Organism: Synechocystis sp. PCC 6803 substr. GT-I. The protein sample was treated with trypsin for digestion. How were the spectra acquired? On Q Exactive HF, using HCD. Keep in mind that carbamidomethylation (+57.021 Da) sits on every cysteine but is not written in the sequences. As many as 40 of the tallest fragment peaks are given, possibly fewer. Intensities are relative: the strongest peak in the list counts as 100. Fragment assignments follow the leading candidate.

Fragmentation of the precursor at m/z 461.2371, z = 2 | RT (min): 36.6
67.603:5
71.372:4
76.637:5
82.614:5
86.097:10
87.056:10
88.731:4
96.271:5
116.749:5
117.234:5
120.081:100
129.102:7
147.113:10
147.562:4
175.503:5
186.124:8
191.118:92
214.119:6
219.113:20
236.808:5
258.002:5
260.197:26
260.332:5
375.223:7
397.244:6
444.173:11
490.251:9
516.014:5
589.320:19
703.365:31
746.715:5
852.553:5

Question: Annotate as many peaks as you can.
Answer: y1 +K at 147.113 | y2 +L at 260.197 | y3 +D at 375.223 | y4 +D at 490.251 | y5 +V at 589.320 | y6 +N at 703.365 | b2 +AF at 219.113 | y1-H2O at 129.102 | a2 at 191.118 | internal-NV-CO at 186.124 | internal-NV at 214.119 | internal-NVDD at 444.173 | imm. L/I at 86.097 | imm. N at 87.056 | imm. F at 120.081

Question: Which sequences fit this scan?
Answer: {"AFNVDDLK": "99%"}

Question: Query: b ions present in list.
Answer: b2.